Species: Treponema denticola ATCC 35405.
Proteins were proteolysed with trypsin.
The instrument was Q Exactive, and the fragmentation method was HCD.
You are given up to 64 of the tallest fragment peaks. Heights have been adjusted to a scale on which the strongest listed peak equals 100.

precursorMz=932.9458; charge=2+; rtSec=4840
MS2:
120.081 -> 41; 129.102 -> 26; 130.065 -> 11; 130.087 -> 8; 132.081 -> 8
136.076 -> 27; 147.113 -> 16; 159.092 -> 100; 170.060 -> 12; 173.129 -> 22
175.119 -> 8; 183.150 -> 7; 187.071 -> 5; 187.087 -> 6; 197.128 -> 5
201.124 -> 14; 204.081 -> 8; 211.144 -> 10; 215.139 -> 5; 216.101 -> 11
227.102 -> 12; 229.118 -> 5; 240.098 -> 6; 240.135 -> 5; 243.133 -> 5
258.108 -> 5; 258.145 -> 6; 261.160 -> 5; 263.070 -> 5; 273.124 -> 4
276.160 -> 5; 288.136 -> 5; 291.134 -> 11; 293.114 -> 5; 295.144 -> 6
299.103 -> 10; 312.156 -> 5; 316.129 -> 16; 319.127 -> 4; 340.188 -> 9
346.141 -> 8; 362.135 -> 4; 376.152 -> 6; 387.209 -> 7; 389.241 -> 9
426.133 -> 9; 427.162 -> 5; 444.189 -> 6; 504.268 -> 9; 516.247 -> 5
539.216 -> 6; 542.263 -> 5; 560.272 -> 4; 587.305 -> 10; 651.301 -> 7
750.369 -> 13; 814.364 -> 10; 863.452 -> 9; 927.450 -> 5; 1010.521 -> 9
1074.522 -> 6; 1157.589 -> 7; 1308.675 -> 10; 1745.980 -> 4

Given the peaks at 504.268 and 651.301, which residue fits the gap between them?
A residue mass of 147.035, that of methionine (M) with oxidation, matches the observed gap of 147.033.

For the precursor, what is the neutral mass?
1863.877 Da, from (m/z − 1.00728) × 2.

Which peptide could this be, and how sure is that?
1. SLWEQFFLYM[+15.9949]DLEK: 99%

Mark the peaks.
147.113 = y1 | 276.160 = y2 | 389.241 = y3 | 504.268 = y4 | 651.301 = y5 | 814.364 = y6 | 927.450 = y7 | 1074.522 = y8 | 201.124 = b2 | 387.209 = b3 | 516.247 = b4 | 129.102 = y1-18 | 130.087 = y1-17 | 258.145 = y2-18 | 587.305 = y5-64 | 750.369 = y6-64 | 863.452 = y7-64 | 1010.521 = y8-64 | 1157.589 = y9-64 | 173.129 = a2 | 215.139 = int(LE-28) | 229.118 = int(DL) | 240.098 = int(EQ-18) | 243.133 = int(LE) | 258.108 = int(EQ) | 261.160 = int(FL) | 263.070 = int(M[+15.9949]D) | 288.136 = int(WE-28) | 295.144 = int(FF) | 316.129 = int(WE) | 376.152 = int(M[+15.9949]DL) | 426.133 = int(YM[+15.9949]D) | 444.189 = int(WEQ) | 539.216 = int(LYM[+15.9949]D) | 120.081 = immonium F | 136.076 = immonium Y | 159.092 = immonium W

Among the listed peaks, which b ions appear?
b2, b3 and b4.